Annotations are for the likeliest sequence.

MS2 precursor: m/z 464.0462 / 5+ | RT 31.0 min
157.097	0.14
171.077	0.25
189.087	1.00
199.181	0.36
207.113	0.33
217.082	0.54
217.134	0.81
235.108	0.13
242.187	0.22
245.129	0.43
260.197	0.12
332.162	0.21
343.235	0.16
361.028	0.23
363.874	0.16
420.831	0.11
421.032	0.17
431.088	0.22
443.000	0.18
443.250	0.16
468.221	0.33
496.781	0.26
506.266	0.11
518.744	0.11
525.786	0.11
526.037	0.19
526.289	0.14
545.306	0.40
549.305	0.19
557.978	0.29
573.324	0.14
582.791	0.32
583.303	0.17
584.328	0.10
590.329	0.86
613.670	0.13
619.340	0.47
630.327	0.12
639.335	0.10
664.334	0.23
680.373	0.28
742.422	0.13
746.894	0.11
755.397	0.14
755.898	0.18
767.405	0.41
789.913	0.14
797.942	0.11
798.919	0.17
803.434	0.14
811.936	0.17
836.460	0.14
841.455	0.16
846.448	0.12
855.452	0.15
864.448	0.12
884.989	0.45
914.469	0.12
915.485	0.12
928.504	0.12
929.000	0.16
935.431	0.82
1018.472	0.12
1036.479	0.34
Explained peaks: 189.087 a2 | 217.082 b2 | 242.187 y2-H2O | 260.197 y2 | 332.162 int PFS | 363.874 y9^3 | 420.831 y18^5 | 421.032 y18^5 isotope | 496.781 y8^2 | 545.306 y9^2 | 549.305 int PEPPK | 557.978 y14^3 | 573.324 y5 | 590.329 y15^3 | 619.340 y16^3 | 680.373 int PSLRPE | 767.405 y6 | 836.460 y14^2 | 884.989 y15^2 | 928.504 y16^2 | 929.000 y16^2 isotope
Putative peptide: SEPFSPSLRPEPPKH[Carbamidomethyl]PESIK (35%); alternatively another sequence or form (65%)

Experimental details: This one is from Homo sapiens. Experimental condition: strain: HEK293T; material: Myc-BRD4 immunoprecipitate gel band; genotype: overexpression of Myc-BRD4. Digestion was done with trypsin. Fragmentation by HCD; spectra measured on Orbitrap Fusion Lumos.